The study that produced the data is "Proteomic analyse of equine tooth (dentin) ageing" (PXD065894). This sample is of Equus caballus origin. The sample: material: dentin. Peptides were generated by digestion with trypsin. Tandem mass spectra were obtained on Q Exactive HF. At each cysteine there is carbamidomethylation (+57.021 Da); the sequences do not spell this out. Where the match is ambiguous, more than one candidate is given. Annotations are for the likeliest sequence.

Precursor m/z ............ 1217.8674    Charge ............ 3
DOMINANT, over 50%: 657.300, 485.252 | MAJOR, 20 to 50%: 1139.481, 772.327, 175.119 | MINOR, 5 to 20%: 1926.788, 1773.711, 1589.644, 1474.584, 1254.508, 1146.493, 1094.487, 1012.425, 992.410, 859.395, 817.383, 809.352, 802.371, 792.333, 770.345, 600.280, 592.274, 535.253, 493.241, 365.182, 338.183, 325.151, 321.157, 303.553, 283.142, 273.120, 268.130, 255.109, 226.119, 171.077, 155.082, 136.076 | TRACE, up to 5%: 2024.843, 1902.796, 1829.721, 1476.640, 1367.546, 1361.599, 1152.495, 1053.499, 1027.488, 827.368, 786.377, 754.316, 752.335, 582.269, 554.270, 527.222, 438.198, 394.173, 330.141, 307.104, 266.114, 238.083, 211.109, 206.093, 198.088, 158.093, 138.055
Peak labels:
* 175.119 = y1 +R
* 338.183 = y2 +Y
* 485.252 = y3 +F
* 600.280 = y4 +D
* 657.300 = y5 +G
* 772.327 = y6 +D
* 992.410 = y8 +GY
* 1139.481 = y9 +F
* 1254.508 = y10 +D
* 1474.584 = y12 +GY
* 1926.788 = y18
* 1012.425 = y19 2+ +P
* 273.120 = b3 +GSQ
* 330.141 = b4 +G
* 770.345 = b9
* 827.368 = b10 +G
* 1094.487 = b13 +PP(ox)G
* 1361.599 = b16 +PP(ox)G
* 158.093 = y1-NH3
* 321.157 = y2-NH3
* 582.269 = y4-H2O
* 754.316 = y6-H2O
* 255.109 = b3-H2O
* 527.222 = b6-H2O
* 752.335 = b9-H2O
* 809.352 = b10-H2O
* 155.082 = internal GP
* 171.077 = internal P(ox)G
* 211.109 = internal PP(ox)
* 226.119 = internal GPA
* 268.130 = internal GPP(ox)
* 283.142 = internal QGP
* 325.151 = internal GPP(ox)G
* 365.182 = internal PP(ox)GP
* 438.198 = internal P(ox)GPP(ox)G
* 493.241 = internal PAGPP(ox)G
* 535.253 = internal PP(ox)GPP(ox)G
* 136.076 = immonium Y
Best candidate: GSQGSQGPAGPP(ox)GPP(ox)GPP(ox)GPPGPSGGGYDFGYDGDFYR (prob. 0.60); or something else (prob. 0.40)
Precursor neutral mass: 3650.580 Da